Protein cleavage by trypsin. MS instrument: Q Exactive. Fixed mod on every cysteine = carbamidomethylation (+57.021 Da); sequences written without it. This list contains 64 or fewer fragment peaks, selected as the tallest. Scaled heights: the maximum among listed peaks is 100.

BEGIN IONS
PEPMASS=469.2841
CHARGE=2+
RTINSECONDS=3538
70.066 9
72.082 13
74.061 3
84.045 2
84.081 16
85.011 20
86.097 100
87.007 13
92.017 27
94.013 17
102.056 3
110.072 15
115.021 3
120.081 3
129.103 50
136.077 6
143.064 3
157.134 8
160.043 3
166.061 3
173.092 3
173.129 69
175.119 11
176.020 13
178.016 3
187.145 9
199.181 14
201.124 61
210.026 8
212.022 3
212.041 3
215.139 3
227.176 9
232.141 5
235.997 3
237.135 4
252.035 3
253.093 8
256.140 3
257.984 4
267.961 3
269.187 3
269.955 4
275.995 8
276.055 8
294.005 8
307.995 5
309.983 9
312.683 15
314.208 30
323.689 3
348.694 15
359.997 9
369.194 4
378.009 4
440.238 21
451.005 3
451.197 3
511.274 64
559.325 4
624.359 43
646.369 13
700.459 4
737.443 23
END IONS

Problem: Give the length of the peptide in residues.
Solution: Residue count: 9.

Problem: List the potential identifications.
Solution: SLLLAAHGR 99%

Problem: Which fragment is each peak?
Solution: {"86.097": "imm(L/I)", "110.072": "imm(H)", "173.129": "a2", "175.119": "y1", "199.181": "int(LL-CO)", "201.124": "b2", "227.176": "int(LL)", "232.141": "y2", "256.140": "y5++", "312.683": "y6++", "314.208": "b3", "440.238": "y4", "511.274": "y5", "624.359": "y6", "737.443": "y7"}

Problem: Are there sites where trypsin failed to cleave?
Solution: None.

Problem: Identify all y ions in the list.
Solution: y1, y2, y4, y5, y6 and y7.